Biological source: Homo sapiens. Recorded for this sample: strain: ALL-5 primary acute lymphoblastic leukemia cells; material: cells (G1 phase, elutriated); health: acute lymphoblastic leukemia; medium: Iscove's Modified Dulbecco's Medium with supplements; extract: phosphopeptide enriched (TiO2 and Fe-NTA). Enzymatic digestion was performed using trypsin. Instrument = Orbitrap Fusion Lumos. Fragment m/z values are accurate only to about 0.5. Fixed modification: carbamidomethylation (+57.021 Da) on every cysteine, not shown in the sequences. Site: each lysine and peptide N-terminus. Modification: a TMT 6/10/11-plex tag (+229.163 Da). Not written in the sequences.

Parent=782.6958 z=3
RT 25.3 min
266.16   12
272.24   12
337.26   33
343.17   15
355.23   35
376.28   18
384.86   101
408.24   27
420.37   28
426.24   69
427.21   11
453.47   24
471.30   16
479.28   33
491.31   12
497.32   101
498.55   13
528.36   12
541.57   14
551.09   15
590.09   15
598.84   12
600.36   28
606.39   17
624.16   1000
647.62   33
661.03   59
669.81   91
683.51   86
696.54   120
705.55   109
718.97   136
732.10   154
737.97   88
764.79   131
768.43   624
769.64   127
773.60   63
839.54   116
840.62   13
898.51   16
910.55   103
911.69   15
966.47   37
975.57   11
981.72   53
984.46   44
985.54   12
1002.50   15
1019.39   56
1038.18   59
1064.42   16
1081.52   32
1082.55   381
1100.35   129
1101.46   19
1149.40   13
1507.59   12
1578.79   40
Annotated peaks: 624.16 = y13²⁺ | 768.43 = y7 | 1082.55 = b8-H2O | 718.97 = b12²⁺ | 1100.35 = b8 | 839.54 = y8 | 705.55 = b13-H3PO4²⁺ | 910.55 = y9 | 384.86 = y7²⁺ | 669.81 = b12-H3PO4²⁺ | 683.51 = b11²⁺ | 1578.79 = b14 | 420.37 = y8²⁺ | 600.36 = y5 | 1101.46 = b8 isotope | 471.30 = y4 | 1002.50 = b8-H3PO4 | 911.69 = y9 isotope | 840.62 = y8 isotope | 272.24 = y2
First choice: GPS[Phospho]PSS[Phospho]PTPPAAAAPAEQAPR
How sure: low, 60%
Other contenders: GPS[Phospho]PS[Phospho]SPTPPAAAAPAEQAPR (very low, 25%); GPSPS[Phospho]S[Phospho]PTPPAAAAPAEQAPR (very low, 5%); GPS[Phospho]PSSPT[Phospho]PPAAAAPAEQAPR (very low, 5%)
Protein match: Glucocorticoid-induced transcript 1 protein (GLCCI1, Q86VQ1)